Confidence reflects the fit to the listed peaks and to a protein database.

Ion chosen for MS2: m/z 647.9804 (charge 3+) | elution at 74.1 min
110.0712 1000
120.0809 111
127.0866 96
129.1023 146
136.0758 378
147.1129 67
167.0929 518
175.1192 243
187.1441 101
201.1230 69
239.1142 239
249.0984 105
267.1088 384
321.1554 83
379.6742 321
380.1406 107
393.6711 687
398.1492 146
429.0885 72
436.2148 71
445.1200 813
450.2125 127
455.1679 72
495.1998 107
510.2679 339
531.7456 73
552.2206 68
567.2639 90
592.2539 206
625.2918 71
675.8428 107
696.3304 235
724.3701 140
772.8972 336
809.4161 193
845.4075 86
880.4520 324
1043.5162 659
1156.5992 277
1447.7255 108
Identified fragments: 175.1192 y1 +R, 510.2679 y4 +TAY, 625.2918 y5 +D, 696.3304 y6 +A, 809.4161 y7 +I, 880.4520 y8 +A, 1043.5162 y9 +Y, 1156.5992 y10 +I, 675.8428 y11²⁺ +H[+57.0215], 1447.7255 y12 +P, 724.3701 y12²⁺, 772.8972 y13²⁺ +P, 267.1088 b2 +HE, 398.1492 b3 +M, 495.1998 b4 +P, 592.2539 b5 +P, 393.6711 b6²⁺ +H[+57.0215], 450.2125 b7²⁺ +I, 531.7456 b8²⁺ +Y, 567.2639 b9²⁺ +A, 321.1554 y2-NH3, 249.0984 b2-H2O, 380.1406 b3-H2O, 239.1142 a2, 110.0712 imm(H), 136.0758 imm(Y)
ID: HEMPPH[+57.0215]IYAIADTAYR
Confidence in the match: 0.90
PTMs: carbamidomethylation on H6
Molecular formula: C87H128N24O25S
Calculated mass: 1940.9203 Da
Error: -0.5 ppm
Intensity explained: 72%
Precursor neutral mass: 1940.919 Da
Order taken from the database: H1-E2, T13-Y15

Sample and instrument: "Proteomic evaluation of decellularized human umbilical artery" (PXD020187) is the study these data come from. Source species: Homo sapiens. The proteins underwent trypsin digestion. The peptide ions were fragmented by HCD; the mass spectrometer was LTQ.